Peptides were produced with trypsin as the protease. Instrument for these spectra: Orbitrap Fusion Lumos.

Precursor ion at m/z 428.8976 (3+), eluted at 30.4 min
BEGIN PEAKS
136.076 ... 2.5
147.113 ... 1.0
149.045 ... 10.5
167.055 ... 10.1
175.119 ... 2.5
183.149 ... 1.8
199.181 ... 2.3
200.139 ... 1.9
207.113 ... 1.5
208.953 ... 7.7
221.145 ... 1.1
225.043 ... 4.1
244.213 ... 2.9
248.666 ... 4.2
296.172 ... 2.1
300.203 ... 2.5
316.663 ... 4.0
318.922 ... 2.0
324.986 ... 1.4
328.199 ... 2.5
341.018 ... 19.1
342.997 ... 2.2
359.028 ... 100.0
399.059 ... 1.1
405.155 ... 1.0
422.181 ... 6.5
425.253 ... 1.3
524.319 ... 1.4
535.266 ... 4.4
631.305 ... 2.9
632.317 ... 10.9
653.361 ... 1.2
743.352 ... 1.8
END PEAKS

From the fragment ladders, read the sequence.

From precursor m/z 428.8976 and charge 3+, the neutral mass comes to 1283.671 Da.

y ladder, starting at 19.018 for water plus a proton, read from the C-terminus:
y1 175.119: +156.101 = R
y3 422.181: +247.062 = tentatively C(+57.02) + S, order unknown
y4 535.266: +113.085 = L/I
y5 632.317: +97.051 = P
MH+ - last y ion: 652.36 = an unresolved gap

Series: b; read from: N-terminus; start: a proton (1.007):
b2 200.139: +199.132 = tentatively A + K, order unknown
b3 328.199: +128.060 = Q
b4 425.253: +97.054 = P
b5 524.319: +99.066 = V
b6 653.361: +129.042 = E

That gives [199.132]QPVEPL[247.062]R; these steps do not settle the rest. Each L may be isoleucine.

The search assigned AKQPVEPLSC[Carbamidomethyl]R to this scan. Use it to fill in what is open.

199.132 Da is AK, whose residues add up to 199.132.
247.062 Da is SC[Carbamidomethyl], whose residues add up to 247.063.
Whole peptide: calculated 1283.666 Da, measured 1283.671.

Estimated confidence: 0.99
Assignments: y5 = 632.32, y3 = 422.18, y4 = 535.27, y5 2+ = 316.66, a3 = 300.20, y1 = 175.12, b3 = 328.20, b2 = 200.14, y6-H2O = 743.35, b5 = 524.32, b4 = 425.25, b6 = 653.36, y3-NH3 = 405.16